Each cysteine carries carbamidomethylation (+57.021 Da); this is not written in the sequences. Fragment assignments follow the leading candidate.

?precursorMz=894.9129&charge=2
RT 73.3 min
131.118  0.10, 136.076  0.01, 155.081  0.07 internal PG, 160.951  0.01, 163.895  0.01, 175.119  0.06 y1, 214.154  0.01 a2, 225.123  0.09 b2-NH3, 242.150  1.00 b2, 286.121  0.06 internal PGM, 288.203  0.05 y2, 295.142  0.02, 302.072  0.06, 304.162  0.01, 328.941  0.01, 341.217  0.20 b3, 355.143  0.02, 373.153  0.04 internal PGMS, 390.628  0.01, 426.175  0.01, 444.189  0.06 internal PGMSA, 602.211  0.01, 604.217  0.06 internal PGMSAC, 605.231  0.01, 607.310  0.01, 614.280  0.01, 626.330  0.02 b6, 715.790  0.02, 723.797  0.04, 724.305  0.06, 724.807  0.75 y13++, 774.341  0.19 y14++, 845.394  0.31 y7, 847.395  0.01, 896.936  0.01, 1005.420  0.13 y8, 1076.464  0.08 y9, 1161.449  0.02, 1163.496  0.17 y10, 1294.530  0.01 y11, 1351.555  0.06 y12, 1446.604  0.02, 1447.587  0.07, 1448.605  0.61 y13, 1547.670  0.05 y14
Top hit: LQVPGMSACPNCGELR
Estimated probability: 0.99
PTMs: only the fixed ones | Monoisotopic mass: 1787.8117 Da | Error: -0.3 ppm | Matched intensity: 88% | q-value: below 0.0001 | Protein match: Large ribosomal subunit protein bL32 (rpmF, A0A3Q8CXT8) | Location: 22-37 | Neutral mass: 1787.811 Da | Order not shown by the fragments: L1-Q2, P10-E14

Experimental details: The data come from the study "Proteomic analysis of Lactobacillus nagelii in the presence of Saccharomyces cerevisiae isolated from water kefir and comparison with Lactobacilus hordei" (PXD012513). Sample conditions: organism: Liquorilactobacillus hordei; strain: TMW 1.1822; material: whole culture cells; treatment: none (single culture); time: 10 hour; medium: water kefir medium. Digested with trypsin. Acquired on Q Exactive HF with HCD.